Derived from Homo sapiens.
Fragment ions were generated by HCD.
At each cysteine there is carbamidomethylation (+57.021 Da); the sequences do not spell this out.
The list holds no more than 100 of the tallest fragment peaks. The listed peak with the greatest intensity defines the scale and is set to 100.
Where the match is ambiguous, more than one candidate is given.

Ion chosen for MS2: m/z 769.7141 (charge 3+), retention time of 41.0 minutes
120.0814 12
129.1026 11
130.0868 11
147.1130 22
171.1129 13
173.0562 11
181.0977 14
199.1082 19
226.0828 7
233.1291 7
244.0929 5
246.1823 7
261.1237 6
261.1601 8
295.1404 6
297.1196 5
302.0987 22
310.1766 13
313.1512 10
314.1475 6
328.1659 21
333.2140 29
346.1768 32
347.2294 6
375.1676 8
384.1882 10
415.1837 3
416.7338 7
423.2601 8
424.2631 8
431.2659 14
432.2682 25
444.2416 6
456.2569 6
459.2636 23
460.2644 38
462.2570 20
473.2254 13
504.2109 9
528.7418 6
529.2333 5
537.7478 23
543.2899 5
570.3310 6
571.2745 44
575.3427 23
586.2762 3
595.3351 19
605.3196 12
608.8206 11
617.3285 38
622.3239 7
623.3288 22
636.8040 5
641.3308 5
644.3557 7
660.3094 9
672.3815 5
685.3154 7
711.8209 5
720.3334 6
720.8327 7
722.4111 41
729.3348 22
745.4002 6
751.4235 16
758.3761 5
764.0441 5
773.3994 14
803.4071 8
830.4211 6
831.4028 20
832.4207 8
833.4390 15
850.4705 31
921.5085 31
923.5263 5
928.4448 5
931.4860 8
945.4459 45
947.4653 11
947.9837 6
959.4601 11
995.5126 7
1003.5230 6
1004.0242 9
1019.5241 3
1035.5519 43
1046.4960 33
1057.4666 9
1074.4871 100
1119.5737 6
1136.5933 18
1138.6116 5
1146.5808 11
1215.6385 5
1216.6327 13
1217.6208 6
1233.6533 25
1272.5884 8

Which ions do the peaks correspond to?
* 147.1130 = y(1)
* 246.1823 = y(2)
* 333.2140 = y(3)
* 462.2570 = y(4)
* 575.3427 = y(5)
* 722.4111 = y(6)
* 850.4705 = y(7)
* 921.5085 = y(8)
* 1035.5519 = y(9)
* 1136.5933 = y(10)
* 1233.6533 = y(11)
* 617.3285 = y(11)++
* 1003.5230 = y(17)++
* 173.0562 = b(2)
* 302.0987 = b(3)
* 415.1837 = b(4)
* 831.4028 = b(7)
* 945.4459 = b(8)
* 473.2254 = b(8)++
* 1074.4871 = b(9)
* 537.7478 = b(9)++
* 586.2762 = b(10)++
* 1272.5884 = b(11)
* 636.8040 = b(11)++
* 729.3348 = b(13)++
* 129.1026 = y(1)-H2O
* 130.0868 = y(1)-NH3
* 444.2416 = y(4)-H2O
* 833.4390 = y(7)-NH3
* 416.7338 = y(7)-H2O++
* 1119.5737 = y(10)-NH3
* 1215.6385 = y(11)-H2O
* 1216.6327 = y(11)-NH3
* 608.8206 = y(11)-NH3++
* 1057.4666 = b(9)-NH3
* 528.7418 = b(9)-H2O++
* 529.2333 = b(9)-NH3++
* 720.3334 = b(13)-H2O++
* 803.4071 = a(7)
* 1046.4960 = a(9)
* 764.0441 = p-NH3+++
* 171.1129 = internal PT-CO
* 181.0977 = internal PT-H2O
* 199.1082 = internal PT
* 226.0828 = internal NE-H2O
* 233.1291 = internal PY-CO
* 244.0929 = internal NE
* 261.1237 = internal PY
* 261.1601 = internal FL
* 295.1404 = internal PTN-H2O
* 313.1512 = internal PTN
* 314.1475 = internal NAQ
* 375.1676 = internal PYN
* 384.1882 = internal PTNA
* 456.2569 = internal GELR
* 504.2109 = internal PYNE
* 120.0814 = imm. F
* 720.8327 = b(13)-H2O++ 13C
* 1004.0242 = y(17)++ 13C

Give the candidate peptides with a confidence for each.
DGELRPYNEPTNAQFLESVK (prob. 99%)

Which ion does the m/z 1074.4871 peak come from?
Identity of m/z 1074.4871: b(9) - the first 9 residues (DGELRPYNE), charge 1+.

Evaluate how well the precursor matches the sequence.
m/z calculated: 769.7132. Resulting error: +1.1 ppm.